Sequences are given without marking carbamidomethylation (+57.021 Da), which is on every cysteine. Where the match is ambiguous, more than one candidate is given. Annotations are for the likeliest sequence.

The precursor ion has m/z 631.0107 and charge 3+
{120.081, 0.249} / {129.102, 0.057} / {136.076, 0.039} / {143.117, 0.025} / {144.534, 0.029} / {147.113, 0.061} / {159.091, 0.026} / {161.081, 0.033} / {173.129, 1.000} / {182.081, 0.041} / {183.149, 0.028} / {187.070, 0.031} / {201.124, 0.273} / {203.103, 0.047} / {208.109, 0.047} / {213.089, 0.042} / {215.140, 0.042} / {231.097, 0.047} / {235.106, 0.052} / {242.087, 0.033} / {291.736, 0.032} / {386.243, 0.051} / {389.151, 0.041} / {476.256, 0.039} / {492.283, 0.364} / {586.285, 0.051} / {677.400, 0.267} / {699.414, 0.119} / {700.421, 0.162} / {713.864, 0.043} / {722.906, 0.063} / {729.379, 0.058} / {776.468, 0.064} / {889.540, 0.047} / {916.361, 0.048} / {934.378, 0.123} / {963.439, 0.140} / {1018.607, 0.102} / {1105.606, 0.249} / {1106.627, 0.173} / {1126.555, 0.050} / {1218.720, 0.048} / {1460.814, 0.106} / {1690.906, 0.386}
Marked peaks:
y1: 147.113
y4: 492.283
y6: 677.400
y7: 776.468
y11: 1218.720
y13: 1460.814
y15: 1690.906
b2: 201.124
y1-H2O: 129.102
a2: 173.129
int. TE-CO: 203.103
int. TE-H2O: 213.089
int. TE: 231.097
immonium F: 120.081
Match: TVTEQNLSELVGKPTFK - almost certain
Monoisotopic mass: 1890.0098 Da
Matched intensity: 60%
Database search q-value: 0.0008
Measured neutral mass: 1890.010 Da
Termini: one end was not made by the enzyme

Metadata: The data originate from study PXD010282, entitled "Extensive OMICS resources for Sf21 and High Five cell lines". The study's record names Spodoptera frugiperda and Trichoplusia ni. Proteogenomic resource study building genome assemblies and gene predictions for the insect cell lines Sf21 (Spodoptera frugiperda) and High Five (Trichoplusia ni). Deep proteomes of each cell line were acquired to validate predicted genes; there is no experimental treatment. Recorded for this sample: strain: High Five; material: cells; extract: tryptic peptides, high pH reversed-phase prefractionated; method: MaxQuant Andromeda peak list, HCD FTMS. The enzyme used for digestion was trypsin. Peaks come from MaxQuant's processed lists, in which most multiply charged fragments are given as 1+.